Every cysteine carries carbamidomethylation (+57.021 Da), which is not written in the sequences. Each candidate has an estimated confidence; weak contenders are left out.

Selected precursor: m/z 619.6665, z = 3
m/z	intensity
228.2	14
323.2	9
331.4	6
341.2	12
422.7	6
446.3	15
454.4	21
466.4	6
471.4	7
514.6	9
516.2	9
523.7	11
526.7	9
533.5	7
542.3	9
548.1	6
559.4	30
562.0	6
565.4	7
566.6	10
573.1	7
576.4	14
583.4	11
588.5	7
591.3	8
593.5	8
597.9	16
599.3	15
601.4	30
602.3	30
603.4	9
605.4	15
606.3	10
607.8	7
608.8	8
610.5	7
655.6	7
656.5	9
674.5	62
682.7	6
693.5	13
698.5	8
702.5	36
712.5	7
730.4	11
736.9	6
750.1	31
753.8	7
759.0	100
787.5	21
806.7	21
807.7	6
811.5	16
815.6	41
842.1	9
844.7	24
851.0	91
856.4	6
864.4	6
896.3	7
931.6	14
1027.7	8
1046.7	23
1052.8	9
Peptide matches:
- (+43.01)-IAILDEIDSGLDIDALK: 75%
Precursor neutral mass: 1855.978 Da
Labelled peaks: 228.2 (b2), 323.2 (b3-H2O), 331.4 (y3), 341.2 (b3), 422.7 (y8 2+), 446.3 (y4), 454.4 (b4), 466.4 (y9 2+), 523.7 (y10 2+), 542.3 (y5-NH3), 559.4 (y5), 583.4 (b11-H2O 2+), 656.5 (y6-H2O), 674.5 (y6), 698.5 (b6), 702.5 (y13 2+), 750.1 (y14-H2O 2+), 759.0 (y14 2+), 787.5 (y7), 806.7 (y15-H2O 2+), 811.5 (b7), 815.6 (y15 2+), 842.1 (y16-H2O 2+), 844.7 (y8), 851.0 (y16 2+), 931.6 (y9), 1046.7 (y10)

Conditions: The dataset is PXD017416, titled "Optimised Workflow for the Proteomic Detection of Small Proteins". The sample originates from Bacillus subtilis subsp. subtilis str. 168. Experimental condition: strain: 168 trp+; material: cells; extract: Lys-C digest; method: LTQ Orbitrap Elite, CID. The technique used to fragment the peptides was CID. Fragment masses are of low resolution, good to about 0.5 m/z.